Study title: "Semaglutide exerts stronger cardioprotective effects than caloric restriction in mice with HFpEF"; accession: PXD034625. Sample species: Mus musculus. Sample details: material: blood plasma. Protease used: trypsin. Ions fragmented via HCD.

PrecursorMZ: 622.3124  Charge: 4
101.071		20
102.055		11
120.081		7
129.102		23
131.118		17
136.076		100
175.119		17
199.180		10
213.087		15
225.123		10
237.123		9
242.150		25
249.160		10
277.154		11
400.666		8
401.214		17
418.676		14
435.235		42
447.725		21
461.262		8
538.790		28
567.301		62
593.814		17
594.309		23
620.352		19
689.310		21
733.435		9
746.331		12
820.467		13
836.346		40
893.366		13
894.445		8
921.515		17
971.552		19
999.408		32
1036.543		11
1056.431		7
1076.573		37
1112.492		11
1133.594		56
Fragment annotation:
- Imm-Q, 101.071
- Imm-E, 102.055
- Imm-Y, 136.076
- y1, 175.119
- int. PD, 213.087
- b5(2+), 237.123
- int. IQ, 242.150
- int. YL-CO, 249.160
- int. YL, 277.154
- b8(2+), 418.676
- y3, 435.235
- y7(2+), 461.262
- y9(2+), 567.301
- y4, 620.352
- b7, 689.310
- y5, 733.435
- y6, 820.467
- b8, 836.346
- y7, 921.515
- b9, 999.408
- y8, 1036.543
- b10, 1112.492
- y9, 1133.594
Interpretation: KGGETSEM(+15.99)YLIQPDTSIK(+57.02)PYR
Est. probability: 90%
Could also be: none in contention
PTMs: oxidation on M8 and carbamidomethylation on K18
Chemical formula: C108H172N28O37S
Mass error: +1.8 ppm
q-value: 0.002
Protein match: Fibrinogen beta chain (Fgb, Q8K0E8)
Residues: 237-257